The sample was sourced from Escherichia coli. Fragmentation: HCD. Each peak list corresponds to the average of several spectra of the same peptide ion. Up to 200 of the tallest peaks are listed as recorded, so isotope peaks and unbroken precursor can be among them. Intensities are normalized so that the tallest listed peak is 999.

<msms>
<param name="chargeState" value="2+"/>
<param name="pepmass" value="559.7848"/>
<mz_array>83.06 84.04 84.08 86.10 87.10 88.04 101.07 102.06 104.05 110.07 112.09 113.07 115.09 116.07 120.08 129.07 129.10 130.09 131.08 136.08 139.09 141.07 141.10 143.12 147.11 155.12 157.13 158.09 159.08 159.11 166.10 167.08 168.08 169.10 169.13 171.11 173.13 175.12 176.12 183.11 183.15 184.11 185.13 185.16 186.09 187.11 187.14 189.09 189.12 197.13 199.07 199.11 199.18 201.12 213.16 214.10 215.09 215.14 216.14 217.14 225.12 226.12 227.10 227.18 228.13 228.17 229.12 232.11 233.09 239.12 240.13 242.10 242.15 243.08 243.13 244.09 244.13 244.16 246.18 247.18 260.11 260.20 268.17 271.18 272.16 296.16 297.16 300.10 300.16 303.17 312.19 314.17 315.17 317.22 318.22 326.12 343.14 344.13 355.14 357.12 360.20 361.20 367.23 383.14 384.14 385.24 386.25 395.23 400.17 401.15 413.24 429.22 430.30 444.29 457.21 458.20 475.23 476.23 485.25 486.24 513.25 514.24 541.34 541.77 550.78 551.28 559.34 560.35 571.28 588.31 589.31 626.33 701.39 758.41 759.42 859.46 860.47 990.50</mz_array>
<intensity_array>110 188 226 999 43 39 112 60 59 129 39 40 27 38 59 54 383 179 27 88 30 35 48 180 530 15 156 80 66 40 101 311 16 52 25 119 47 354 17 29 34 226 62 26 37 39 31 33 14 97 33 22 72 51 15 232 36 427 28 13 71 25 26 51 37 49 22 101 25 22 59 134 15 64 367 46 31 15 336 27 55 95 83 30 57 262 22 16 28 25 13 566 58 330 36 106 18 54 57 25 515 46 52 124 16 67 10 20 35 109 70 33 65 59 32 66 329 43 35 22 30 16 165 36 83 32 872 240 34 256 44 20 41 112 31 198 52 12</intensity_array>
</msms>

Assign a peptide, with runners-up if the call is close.
QMTGLLN(+0.98)GQR
Estimated confidence: almost certain, 99%

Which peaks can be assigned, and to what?
84.04 [imm. Q-NH3]; 86.10 [imm. L/I]; 87.10 [imm. L/I iso1]; 101.07 [a(1)]; 104.05 [imm. M]; 112.09 [imm. R-NH3]; 158.09 [y(1)-NH3]; 175.12 [y(1)]; 176.12 [y(1) iso1]; 232.11 [a(2)]; 242.10 [b(2)-H2O]; 243.08 [b(2)-NH3]; 260.11 [b(2)]; 272.16 [TGL internal]; 303.17 [y(2)]; 343.14 [b(3)-H2O]; 344.13 [b(3)-NH3]; 360.20 [y(3)]; 361.20 [y(3) iso1]; 385.24 [TGLL internal]; 386.25 [TGLL internal iso1]; 400.17 [b(4)-H2O]; 401.15 [b(4)-NH3]; 457.21 [y(4)-H2O]; 458.20 [y(4)-NH3]; 475.23 [y(4)]; 476.23 [y(4) iso1]; 513.25 [b(5)-H2O]; 514.24 [b(5)-NH3]; 550.78 [precursor-H2O²⁺]; 551.28 [precursor-H2O²⁺ iso1]; 571.28 [y(5)-NH3]; 588.31 [y(5)]; 589.31 [y(5) iso1]; 626.33 [b(6)-H2O]; 701.39 [y(6)]; 758.41 [y(7)]; 759.42 [y(7) iso1]; 859.46 [y(8)]; 860.47 [y(8) iso1]; 990.50 [y(9)]

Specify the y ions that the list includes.
y1, y2, y3, y4, y5, y6, y7, y8 and y9.

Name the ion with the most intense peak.
For m/z 86.10, the assignment is imm. L/I: the immonium ion of leucine or isoleucine.

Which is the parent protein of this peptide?
Ras-like GTPase YcjX (ycjX, P76046), residues 155 to 164.

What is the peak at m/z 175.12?
The signal at m/z 175.12 corresponds to y(1), namely the last residue (R), charge 1+.